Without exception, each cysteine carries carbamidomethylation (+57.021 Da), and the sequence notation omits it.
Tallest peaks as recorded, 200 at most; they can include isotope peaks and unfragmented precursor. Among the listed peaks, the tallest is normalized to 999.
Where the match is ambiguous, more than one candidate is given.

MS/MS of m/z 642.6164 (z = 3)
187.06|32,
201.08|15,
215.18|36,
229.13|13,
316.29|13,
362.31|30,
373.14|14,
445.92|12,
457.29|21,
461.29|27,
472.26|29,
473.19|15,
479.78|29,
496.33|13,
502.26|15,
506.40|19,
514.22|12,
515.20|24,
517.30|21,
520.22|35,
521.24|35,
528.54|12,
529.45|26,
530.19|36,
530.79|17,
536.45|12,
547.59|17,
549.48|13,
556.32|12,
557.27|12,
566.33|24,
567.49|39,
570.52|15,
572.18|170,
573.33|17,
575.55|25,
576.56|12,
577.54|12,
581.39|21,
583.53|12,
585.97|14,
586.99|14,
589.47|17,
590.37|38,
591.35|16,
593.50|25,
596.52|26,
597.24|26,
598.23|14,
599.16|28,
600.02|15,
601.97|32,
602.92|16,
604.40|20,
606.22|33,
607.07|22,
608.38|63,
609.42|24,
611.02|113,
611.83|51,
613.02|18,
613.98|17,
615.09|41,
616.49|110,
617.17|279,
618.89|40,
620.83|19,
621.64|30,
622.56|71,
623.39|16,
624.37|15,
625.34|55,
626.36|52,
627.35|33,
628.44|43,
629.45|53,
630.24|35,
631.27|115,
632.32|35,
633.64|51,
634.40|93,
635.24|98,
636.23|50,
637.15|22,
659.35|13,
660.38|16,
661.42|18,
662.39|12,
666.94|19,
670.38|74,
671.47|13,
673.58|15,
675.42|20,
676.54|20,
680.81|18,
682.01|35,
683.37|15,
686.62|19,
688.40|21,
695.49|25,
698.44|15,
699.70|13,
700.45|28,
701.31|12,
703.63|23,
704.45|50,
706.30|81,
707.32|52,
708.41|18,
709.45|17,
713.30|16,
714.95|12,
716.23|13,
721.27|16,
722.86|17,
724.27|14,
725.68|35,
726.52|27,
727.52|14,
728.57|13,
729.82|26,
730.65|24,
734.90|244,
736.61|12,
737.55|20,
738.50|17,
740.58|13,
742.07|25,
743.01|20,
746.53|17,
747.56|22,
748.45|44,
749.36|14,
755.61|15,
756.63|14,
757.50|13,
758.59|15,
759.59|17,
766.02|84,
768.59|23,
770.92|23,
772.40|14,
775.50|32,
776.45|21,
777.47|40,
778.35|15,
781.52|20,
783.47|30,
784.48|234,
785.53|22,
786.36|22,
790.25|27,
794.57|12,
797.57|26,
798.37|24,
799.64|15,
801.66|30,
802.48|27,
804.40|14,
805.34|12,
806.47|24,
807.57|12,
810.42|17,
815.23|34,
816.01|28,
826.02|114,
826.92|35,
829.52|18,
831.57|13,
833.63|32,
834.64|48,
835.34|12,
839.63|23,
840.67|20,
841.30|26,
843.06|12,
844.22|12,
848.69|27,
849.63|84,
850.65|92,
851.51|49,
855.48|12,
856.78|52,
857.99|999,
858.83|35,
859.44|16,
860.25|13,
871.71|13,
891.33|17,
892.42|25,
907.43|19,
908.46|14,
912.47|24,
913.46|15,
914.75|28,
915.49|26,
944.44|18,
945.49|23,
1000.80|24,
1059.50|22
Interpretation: DLSGFIDGTENAADEESR, strong
Mods: none | Calculated monoisotopic mass: 1924.8286 Da | Precursor mass error: -0.7 ppm | Share of listed intensity explained: 10% | Bonds covered: 4 of 17 | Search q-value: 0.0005 | Residues the ladder does not order: D1-L2, S3-D7, G8-A12, D14-R18
Interpreted peaks: 635.24 (y5) | 706.30 (y6) | 849.63 (y16 2+) | 748.45 (b7) | 611.02 (b12 2+) | 617.17 (y5-H2O) | 636.23 (y5 isotope) | 749.36 (b7 isotope)

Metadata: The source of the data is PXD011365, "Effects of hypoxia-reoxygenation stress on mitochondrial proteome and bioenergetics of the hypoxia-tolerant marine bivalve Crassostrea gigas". Sample species: Magallana gigas. Sample details: material: gill mitochondria; extract: phosphoprotein-enriched mitochondrial proteins. The digesting enzyme was trypsin. Fragmentation mode: CID. Fragment masses are of low resolution, good to about 0.5 m/z.